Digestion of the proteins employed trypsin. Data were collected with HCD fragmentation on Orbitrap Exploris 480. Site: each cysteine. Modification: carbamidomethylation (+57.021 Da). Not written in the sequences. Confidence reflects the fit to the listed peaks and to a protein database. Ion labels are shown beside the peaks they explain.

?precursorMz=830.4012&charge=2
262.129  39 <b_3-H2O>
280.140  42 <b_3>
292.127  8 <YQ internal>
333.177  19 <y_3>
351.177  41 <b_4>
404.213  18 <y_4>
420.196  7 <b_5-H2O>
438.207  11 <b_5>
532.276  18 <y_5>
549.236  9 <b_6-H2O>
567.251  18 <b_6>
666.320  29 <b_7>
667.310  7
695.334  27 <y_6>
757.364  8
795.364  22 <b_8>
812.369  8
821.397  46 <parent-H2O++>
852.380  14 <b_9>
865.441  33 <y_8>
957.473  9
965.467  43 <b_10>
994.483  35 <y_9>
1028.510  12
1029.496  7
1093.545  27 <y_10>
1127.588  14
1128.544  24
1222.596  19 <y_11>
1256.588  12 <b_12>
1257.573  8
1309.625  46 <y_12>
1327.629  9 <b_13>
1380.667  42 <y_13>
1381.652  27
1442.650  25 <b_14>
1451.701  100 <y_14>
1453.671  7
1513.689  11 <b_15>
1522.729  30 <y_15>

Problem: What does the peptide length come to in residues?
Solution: The peptide has 16 residues.

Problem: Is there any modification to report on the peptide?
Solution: No, there is none to report.

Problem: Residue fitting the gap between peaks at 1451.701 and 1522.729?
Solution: Spacing 71.028 -> alanine (A), residue mass 71.037.

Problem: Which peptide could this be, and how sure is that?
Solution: HAAASEVEGLYQADAK
Estimated probability: 0.99

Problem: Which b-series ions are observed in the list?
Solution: b3, b4, b5, b6, b7, b8, b9, b10, b12, b13, b14 and b15.

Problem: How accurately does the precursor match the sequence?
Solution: -1.3 ppm, based on a calculated m/z of 830.4023.

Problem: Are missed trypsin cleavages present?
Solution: No site was missed.